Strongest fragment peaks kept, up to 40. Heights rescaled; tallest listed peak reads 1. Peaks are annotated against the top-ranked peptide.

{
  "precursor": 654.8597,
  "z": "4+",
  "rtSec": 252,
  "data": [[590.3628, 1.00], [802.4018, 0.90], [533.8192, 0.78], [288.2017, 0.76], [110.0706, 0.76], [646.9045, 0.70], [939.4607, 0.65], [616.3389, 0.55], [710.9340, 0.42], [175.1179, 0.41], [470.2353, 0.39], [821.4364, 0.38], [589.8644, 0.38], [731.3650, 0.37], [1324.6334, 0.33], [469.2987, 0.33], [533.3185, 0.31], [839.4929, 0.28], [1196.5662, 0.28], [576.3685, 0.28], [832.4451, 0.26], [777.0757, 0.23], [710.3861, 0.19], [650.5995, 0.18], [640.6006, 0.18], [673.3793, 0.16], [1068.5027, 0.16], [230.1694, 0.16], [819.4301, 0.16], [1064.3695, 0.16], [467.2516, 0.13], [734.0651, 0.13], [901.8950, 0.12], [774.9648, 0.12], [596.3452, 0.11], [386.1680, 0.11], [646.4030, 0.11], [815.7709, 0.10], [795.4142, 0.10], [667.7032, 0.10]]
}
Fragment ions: y(1) = 175.1179 | y(2) = 288.2017 | y(5) = 616.3389 | y(6) = 731.3650 | y(7) = 802.4018 | y(8) = 939.4607 | y(8)^2 = 470.2353 | y(9) = 1068.5027 | y(10) = 1196.5662 | y(11) = 1324.6334 | b(3)^2 = 469.2987 | b(4)^2 = 533.8192 | b(5)^2 = 590.3628 | b(6)^2 = 646.9045 | b(7)^2 = 710.9340 | b(8)^2 = 774.9648 | b(9)^2 = 839.4929 | b(12)^3 = 667.7032 | b(13)^3 = 710.3861 | b(14)^3 = 734.0651 | b(15)^3 = 777.0757 | prec-NH3^4 = 650.5995 | int. QQE = 386.1680 | Imm-H = 110.0706
Proposed peptide: [TMTpro]-K[TMTpro]AEELIQQEHADQAEIR, 99%
PTMs: a TMTpro tag on the N-terminus and a TMTpro tag on K1; Elemental formula: C100[13C]14H188N28[15N]4O37; Monoisotopic mass: 2615.4164 Da; Error: -2.6 ppm; Share of listed intensity explained: 76%; Bond coverage: 14 of 16; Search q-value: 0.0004; Source protein: Interferon-induced protein with tetratricopeptide repeats 2 (IFIT2, P09913); Protein's organism: Homo sapiens; Stretches of unproven order: K1-E3

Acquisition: The sample was obtained from Homo sapiens. Experimental condition: run type: fraction series; material: spinal cord tissue; extract: high-pH reversed-phase peptide fraction; fraction: 57. Proteolysis: trypsin. Instrument: Orbitrap Astral, HCD.